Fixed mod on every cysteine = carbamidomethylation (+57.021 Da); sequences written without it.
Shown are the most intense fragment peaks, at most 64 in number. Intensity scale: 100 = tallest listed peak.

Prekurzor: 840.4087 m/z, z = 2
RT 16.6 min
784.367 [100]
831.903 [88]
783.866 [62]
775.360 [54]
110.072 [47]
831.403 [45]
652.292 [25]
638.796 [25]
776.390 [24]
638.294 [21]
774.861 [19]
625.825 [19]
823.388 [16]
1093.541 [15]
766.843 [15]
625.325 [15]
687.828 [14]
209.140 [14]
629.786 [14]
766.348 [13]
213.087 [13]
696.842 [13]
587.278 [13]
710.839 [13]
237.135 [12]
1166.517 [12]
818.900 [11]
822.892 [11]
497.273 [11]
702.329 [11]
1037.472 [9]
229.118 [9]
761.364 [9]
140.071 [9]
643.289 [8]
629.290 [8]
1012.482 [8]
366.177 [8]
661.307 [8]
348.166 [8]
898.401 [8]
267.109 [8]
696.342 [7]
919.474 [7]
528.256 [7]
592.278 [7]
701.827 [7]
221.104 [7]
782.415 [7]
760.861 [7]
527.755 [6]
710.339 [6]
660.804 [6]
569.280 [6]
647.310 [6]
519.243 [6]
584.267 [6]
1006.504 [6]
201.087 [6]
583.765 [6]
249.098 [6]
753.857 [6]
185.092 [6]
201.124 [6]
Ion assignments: 497.273 is y4; 782.415 is y6; 919.474 is y7; 1006.504 is y8; 1093.541 is y9; 625.325 is y10(2+); 587.278 is b5; 898.401 is b8; 527.755 is b9(2+); 592.278 is b10(2+); 660.804 is b11(2+); 710.339 is b12(2+); 774.861 is b13(2+); 213.087 is b2-H2O; 1037.472 is b9-NH3; 519.243 is b9-NH3(2+); 1166.517 is b10-NH3; 583.765 is b10-NH3(2+); 652.292 is b11-NH3(2+); 701.827 is b12-NH3(2+); 766.348 is b13-NH3(2+); 831.403 is precursor-H2O(2+); 831.903 is precursor-NH3(2+); 348.166 is int EHV-H2O; 366.177 is int EHV; 110.072 is immonium H; 528.256 is b9(2+)+i; 584.267 is b10-NH3(2+)+i; 625.825 is y10(2+)+i; 661.307 is b11(2+)+i; 702.329 is b12-NH3(2+)+i; 766.843 is b13-NH3(2+)+i
Ranking: {"ETAERSSHREHVEL": 0.99}
Modifications: none | Elemental formula: C68H110N24O26 | Intensity explained: 48% | Backbone bonds with an ion: 10 of 13 | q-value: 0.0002 | Observed mass: 1678.803 Da | Order not fixed by the main ion series: E1-E4

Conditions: Source species: Mus musculus. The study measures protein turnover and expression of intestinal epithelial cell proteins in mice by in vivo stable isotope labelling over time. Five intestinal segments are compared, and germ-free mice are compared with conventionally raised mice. Experimental condition: fraction: SAX fraction pH 11. The enzyme used for digestion was trypsin. These are HCD spectra.